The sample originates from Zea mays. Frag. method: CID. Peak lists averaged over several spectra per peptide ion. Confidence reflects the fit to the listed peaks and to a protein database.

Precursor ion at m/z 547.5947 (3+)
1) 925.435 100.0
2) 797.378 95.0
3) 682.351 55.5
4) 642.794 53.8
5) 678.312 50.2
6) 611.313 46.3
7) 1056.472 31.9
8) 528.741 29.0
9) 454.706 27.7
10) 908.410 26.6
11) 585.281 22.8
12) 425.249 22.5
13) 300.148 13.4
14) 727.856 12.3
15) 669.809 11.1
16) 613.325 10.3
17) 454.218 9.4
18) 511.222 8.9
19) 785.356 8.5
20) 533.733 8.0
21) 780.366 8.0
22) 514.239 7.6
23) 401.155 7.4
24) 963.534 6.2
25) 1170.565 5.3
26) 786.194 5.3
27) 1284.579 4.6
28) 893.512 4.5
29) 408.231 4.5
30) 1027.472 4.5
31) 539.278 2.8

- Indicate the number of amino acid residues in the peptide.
  Length: 15 residues.

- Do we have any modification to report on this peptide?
  No, none.

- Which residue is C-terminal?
  Arginine (R).

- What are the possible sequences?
  ADVADLMQDAGEHLR
Probability: 99%

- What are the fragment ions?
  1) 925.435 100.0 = y8
2) 797.378 95.0 = y7
3) 682.351 55.5 = y6
4) 642.794 53.8 = y11++
5) 678.312 50.2 = y12++
6) 611.313 46.3 = y5
7) 1056.472 31.9 = y9
8) 528.741 29.0 = y9++
9) 454.706 27.7 = y8-NH3++
10) 908.410 26.6 = y8-NH3
11) 585.281 22.8 = b6
12) 425.249 22.5 = n/a
13) 300.148 13.4 = internal ADL
14) 727.856 12.3 = n/a
15) 669.809 11.1 = n/a
16) 613.325 10.3 = n/a
17) 454.218 9.4 = y8-H2O++
18) 511.222 8.9 = n/a
19) 785.356 8.5 = y14++
20) 533.733 8.0 = n/a
21) 780.366 8.0 = n/a
22) 514.239 7.6 = n/a
23) 401.155 7.4 = internal DVAD
24) 963.534 6.2 = n/a
25) 1170.565 5.3 = n/a
26) 786.194 5.3 = n/a
27) 1284.579 4.6 = y11
28) 893.512 4.5 = n/a
29) 408.231 4.5 = y3-NH3
30) 1027.472 4.5 = n/a
31) 539.278 2.8 = n/a